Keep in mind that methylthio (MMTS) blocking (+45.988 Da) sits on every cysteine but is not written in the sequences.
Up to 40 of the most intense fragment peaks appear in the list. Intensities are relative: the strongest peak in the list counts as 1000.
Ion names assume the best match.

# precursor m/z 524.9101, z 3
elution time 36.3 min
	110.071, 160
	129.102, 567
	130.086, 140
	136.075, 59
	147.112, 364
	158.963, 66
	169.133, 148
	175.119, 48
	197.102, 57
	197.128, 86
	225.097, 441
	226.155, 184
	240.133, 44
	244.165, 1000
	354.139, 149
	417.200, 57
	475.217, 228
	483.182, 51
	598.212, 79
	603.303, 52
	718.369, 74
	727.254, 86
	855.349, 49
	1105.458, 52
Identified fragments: y1 147.11, y2 244.17, y6 718.37, b2 225.10, b3 354.14, b4 483.18, b5 598.21, b6 727.25, b7 855.35, y1-H2O 129.10, y1-NH3 130.09, y2-H2O 226.16, a2 197.10, internal-PV-CO 169.13, internal-PV 197.13, internal-PVYD 475.22, immonium H 110.07, immonium Y 136.08
Rank 1: SHEEN(+0.98)EKPVYDPK, 0.98
PTMs: deamidation on N5; Theoretical neutral mass: 1571.7104 Da; Error: -1.2 ppm; Cleavages seen: 8 of 12; Protein match: Protein ECM21 (ECM21, P38167); Residues: 788-800; Species: Saccharomyces cerevisiae

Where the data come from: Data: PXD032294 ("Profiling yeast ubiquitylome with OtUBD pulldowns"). Material from Saccharomyces cerevisiae was analysed. Digested with trypsin. What were the spectra measured on? Q Exactive.